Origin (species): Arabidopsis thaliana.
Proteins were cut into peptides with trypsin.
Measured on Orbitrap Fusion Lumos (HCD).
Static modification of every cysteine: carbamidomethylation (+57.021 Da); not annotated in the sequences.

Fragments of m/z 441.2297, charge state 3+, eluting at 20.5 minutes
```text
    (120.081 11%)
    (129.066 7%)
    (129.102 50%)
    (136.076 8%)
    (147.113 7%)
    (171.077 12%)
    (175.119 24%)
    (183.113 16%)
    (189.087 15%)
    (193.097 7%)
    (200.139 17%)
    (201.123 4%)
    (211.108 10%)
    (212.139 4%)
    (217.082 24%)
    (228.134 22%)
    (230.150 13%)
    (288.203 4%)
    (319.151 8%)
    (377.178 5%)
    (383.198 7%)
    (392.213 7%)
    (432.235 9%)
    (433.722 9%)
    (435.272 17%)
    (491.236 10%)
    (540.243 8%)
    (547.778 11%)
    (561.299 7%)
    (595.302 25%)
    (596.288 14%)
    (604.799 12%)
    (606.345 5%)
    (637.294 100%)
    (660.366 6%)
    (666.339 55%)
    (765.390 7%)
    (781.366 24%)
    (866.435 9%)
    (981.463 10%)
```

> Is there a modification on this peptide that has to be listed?
No reportable modification.

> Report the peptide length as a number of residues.
Length: 11 residues.

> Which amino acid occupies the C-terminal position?
Arginine, R.

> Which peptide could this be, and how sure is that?
#1 LNLDTKPYSDR: 99%

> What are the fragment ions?
imm Y (136.076) | y1 (175.119) | int DT-CO (189.087) | a2 (200.139) | b2-NH3 (211.108) | int TK-H2O (212.139) | int DT (217.082) | b2 (228.134) | int TK (230.150) | y5²⁺ (319.151) | y3 (377.178) | y6²⁺ (383.198) | y7²⁺ (433.722) | y8²⁺ (491.236) | y4 (540.243) | y9²⁺ (547.778) | y10-NH3²⁺ (596.288) | y10²⁺ (604.799) | y5 (637.294) | y6 (765.390) | y7 (866.435) | y8 (981.463)

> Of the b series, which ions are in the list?
b2.

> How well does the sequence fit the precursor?
The calculated value is m/z 441.2297, and the resulting error is -0.1 ppm.

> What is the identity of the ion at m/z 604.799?
That peak, m/z 604.799, is y10²⁺: the last 10 residues (NLDTKPYSDR), charge 2+.